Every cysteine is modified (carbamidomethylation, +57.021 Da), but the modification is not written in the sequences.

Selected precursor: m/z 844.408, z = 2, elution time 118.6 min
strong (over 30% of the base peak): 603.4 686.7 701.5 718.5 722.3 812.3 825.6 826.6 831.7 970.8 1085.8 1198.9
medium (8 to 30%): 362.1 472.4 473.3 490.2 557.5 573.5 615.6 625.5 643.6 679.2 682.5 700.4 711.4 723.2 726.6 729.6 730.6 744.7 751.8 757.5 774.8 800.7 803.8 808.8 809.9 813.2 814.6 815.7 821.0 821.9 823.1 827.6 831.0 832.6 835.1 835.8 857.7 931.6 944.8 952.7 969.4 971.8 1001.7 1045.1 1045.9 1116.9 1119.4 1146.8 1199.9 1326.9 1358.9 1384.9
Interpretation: EISPDTTLLDLQNND - 99%
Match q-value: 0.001
Protein match: Biglycan (BGN, P21810)
Position in protein: 87-101
Organism: Homo sapiens
Neutral mass: 1686.801 Da
Peptide ends: one end was not made by the enzyme
Order not fixed by the main ion series: E1-S3, P4-D5, N13-D15
Peak identities: [(970.8, "b_9"), (718.5, "y_6"), (701.5, "y_6-NH3"), (1198.9, "b_11"), (831.7, "y_7"), (1085.8, "b_10"), (603.4, "y_5"), (835.8, "p-H2O²⁺"), (744.7, "b_7"), (971.8, "b_9 13C"), (1326.9, "b_12"), (1045.9, "y_9"), (472.4, "y_4-H2O"), (615.6, "a_6"), (700.4, "y_6-H2O"), (857.7, "b_8"), (832.6, "y_7 13C"), (1358.9, "y_12"), (726.6, "b_7-H2O"), (952.7, "b_9-H2O"), (944.8, "y_8"), (625.5, "b_6-H2O"), (1199.9, "b_11 13C"), (643.6, "b_6"), (362.1, "y_3"), (1146.8, "y_10")]

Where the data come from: Species of origin: Homo sapiens. Experimental condition: material: carotid atherosclerotic plaque tissue; clinical group: carotid atherosclerosis; method: SDS-PAGE in-gel tryptic digest, label-free LC-MS/MS; fraction: gel band 6. Peptides were produced with trypsin as the protease. Fragmentation = CID. MS2 resolution: low (0.5 m/z tolerance).